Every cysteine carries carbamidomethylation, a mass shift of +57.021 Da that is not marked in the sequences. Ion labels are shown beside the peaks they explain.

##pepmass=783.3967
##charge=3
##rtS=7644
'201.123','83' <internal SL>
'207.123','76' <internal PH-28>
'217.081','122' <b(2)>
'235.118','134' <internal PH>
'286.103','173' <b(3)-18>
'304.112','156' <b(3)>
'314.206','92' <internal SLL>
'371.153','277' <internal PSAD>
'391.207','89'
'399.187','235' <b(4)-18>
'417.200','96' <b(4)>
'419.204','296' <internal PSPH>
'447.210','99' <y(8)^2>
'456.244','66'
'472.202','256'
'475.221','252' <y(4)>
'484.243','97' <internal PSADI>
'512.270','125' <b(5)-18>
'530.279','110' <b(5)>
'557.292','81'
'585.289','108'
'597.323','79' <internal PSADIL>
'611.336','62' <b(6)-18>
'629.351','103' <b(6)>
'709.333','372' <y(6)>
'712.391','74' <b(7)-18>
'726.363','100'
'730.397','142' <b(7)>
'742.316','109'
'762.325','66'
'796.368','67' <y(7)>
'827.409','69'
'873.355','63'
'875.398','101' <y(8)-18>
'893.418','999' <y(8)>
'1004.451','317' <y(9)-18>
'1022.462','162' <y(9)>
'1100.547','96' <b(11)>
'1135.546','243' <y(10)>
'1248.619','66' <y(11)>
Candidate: SESLLVTPSADILEPSPHPDML (secure)
Mods: none | Molecular formula: C103H166N24O36S | Matched intensity: 84% | Bonds covered: 13 of 21 | Organism: Homo sapiens | Peptide ends: one end was not made by the enzyme | Residues whose order the peaks leave open: S1-E2, P8-D11, P17-H18, P19-L22

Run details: Source organism: Homo sapiens. Proteins were proteolysed with trypsin. Acquisition: HCD on Orbitrap Fusion.